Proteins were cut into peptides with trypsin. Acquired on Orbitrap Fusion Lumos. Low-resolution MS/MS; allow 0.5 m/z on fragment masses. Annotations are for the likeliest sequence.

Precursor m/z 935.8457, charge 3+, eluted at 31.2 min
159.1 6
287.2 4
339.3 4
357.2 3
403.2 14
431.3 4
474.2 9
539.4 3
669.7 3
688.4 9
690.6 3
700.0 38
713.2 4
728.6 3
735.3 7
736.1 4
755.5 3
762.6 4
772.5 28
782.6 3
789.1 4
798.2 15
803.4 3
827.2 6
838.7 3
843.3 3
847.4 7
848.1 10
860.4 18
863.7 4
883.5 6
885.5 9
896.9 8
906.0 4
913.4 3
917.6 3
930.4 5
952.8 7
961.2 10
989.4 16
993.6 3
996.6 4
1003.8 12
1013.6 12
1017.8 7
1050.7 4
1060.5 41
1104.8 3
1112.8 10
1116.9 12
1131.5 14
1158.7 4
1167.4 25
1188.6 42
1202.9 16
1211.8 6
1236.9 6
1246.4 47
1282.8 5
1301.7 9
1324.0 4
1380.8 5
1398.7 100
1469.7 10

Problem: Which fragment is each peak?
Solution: 772.5: y7, 885.5: y8, 1013.6: y9, 1112.8: y10, 1211.8: y11, 1282.8: y12, 827.2: y15++, 1003.8: y18++, 1060.5: y19++, 1116.9: y20++, 1167.4: y21++, 1246.4: y23++, 159.1: b2, 713.2: b14++, 762.6: b15++, 798.2: b16++, 847.4: b17++, 896.9: b18++, 961.2: b19++, 1017.8: b20++, 755.5: y7-NH3, 996.6: y9-NH3, 782.6: b9-H2O, 789.1: b16-H2O++, 287.2: a4, 1202.9: y22++ or b24++

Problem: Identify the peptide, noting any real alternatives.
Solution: ASGVSATLLTHDRDVAVVQLPSGEVKR
How sure: very strong, 99%

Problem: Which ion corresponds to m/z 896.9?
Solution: Assignment for m/z 896.9: b18++, i.e. the first 18 residues (ASGVSATLLTHDRDVAVV), charge 2+.

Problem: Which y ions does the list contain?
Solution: y7, y8, y9, y10, y11, y12, y15, y18, y19, y20, y21 and y23.